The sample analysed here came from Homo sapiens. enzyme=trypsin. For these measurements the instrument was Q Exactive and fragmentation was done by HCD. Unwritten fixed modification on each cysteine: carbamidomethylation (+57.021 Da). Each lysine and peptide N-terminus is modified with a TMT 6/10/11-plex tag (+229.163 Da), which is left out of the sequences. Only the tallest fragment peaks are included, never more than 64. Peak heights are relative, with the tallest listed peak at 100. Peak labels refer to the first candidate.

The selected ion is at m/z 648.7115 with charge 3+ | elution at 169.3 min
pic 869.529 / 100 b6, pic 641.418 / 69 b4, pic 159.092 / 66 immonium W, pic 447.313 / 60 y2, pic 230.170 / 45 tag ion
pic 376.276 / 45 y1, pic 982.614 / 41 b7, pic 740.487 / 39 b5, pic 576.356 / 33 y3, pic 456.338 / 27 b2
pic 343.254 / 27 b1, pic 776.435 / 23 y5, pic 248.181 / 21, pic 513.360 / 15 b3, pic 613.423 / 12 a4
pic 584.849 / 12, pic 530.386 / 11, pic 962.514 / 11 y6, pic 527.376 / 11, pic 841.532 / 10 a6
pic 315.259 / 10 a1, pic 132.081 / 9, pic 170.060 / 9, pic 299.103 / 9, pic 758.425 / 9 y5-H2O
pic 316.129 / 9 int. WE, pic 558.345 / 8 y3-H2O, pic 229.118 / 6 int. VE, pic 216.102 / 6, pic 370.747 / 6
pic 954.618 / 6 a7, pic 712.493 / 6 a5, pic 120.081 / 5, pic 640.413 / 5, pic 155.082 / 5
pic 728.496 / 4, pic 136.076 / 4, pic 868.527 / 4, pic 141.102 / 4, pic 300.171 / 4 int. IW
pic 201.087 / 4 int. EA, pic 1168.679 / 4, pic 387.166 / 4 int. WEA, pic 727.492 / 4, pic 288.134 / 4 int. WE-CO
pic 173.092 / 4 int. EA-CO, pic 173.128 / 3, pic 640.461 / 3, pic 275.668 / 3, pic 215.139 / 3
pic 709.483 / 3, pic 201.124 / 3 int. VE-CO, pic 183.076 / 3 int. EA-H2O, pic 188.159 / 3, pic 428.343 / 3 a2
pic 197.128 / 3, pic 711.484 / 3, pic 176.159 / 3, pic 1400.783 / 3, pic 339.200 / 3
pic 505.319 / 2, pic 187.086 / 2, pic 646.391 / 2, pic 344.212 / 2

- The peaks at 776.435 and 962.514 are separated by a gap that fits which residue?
  Peak-to-peak difference 186.079; matches tryptophan (W), residue mass 186.079.

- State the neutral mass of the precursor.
  Neutral mass: 1943.113 Da; formula: (m/z − 1.00728) × 3.

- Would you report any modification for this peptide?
  Nope.

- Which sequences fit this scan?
  LIGQVEIWEAEAK, confident, 99%

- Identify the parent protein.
  Nesprin-2 (SYNE2, Q8WXH0), residues 742 to 754.

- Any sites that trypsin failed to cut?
  There are none.

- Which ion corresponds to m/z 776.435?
  The ion y5 gives the peak at m/z 776.435; it corresponds to the last 5 residues (EAEAK), charge 1+.

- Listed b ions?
  b1, b2, b3, b4, b5, b6 and b7.